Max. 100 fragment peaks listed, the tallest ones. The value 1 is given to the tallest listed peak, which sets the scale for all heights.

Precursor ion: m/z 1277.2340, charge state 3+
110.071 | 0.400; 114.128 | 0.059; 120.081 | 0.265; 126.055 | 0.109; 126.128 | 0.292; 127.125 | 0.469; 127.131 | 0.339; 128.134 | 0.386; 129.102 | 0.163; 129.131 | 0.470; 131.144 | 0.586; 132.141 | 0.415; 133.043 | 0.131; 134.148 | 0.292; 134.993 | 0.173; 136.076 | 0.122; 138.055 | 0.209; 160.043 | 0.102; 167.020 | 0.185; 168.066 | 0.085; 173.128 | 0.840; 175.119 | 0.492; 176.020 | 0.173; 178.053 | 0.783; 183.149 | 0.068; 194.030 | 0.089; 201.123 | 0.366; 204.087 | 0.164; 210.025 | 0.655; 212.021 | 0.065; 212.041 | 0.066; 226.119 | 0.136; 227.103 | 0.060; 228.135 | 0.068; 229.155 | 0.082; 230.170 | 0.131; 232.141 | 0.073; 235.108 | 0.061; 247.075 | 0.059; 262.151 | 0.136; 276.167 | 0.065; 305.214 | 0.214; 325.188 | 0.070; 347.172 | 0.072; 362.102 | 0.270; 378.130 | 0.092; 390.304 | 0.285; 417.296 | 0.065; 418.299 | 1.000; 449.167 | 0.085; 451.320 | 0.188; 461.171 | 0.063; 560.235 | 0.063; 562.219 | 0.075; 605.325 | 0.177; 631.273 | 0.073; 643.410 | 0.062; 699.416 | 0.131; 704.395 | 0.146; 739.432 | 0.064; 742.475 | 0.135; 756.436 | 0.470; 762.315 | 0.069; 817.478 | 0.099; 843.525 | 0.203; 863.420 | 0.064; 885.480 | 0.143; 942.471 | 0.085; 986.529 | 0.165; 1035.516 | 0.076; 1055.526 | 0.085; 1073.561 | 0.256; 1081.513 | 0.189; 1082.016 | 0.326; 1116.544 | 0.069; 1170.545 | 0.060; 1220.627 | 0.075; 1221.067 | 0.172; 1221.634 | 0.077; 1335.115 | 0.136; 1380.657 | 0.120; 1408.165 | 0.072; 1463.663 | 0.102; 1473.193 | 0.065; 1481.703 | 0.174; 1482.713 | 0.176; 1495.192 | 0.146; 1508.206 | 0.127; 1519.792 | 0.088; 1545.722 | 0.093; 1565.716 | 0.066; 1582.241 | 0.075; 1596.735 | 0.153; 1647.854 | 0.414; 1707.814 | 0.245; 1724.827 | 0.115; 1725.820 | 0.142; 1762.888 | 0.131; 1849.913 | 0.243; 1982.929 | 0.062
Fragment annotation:
imm F: 120.081
imm C(cam): 133.043
a2: 173.128
y1: 175.119
b2: 201.123
y2: 276.167
internal-PNL: 325.188
internal-FAQ: 347.172
internal-DDF: 378.130
internal-C[Carbamidomethyl]C[Carbamidomethyl]K: 449.167
y6: 699.416
y7: 756.436
y8: 885.480
y9: 986.529
y19(2+): 1055.526
y10: 1073.561
y11: 1220.627
y11 M+1: 1221.634
y12: 1380.657
y13: 1481.703
y13 M+1: 1482.713
y14: 1596.735
y15-NH3: 1707.814
y15: 1724.827
y15 M+1: 1725.820
Best hit: TVM[Oxidation]DDFAQFLDTC[Carbamidomethyl]C[Carbamidomethyl]KAADKDTC[Carbamidomethyl]FSTEGPNLVTR 90%
Calculated monoisotopic mass: 3828.6739 Da | Mass error: +1.6 ppm | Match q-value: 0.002 | Source protein: Albumin (Alb, P07724) | Organism: Mus musculus | Order taken from the database: T1-V2, M3-C14, K15-D18, P28-V31

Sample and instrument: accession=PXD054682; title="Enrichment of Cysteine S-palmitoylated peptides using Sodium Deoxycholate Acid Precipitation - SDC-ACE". Species in the dataset: Acyrthosiphon pisum and Mus musculus. The sample: material: tissue membrane protein fraction (pooled TMT mix of six tissues); tmt channels: kidney, heart, brain, liver, brown adipose tissue, white adipose tissue (2 replicates each), tissue mixture; extract: SDC-ACE enriched de-palmitoylated peptides; method: TMTpro labelling, high pH RP fractionation, Orbitrap Exploris 480, HCD; fraction: high pH fraction 01. For digestion, trypsin was used. Which fragmentation method? HCD.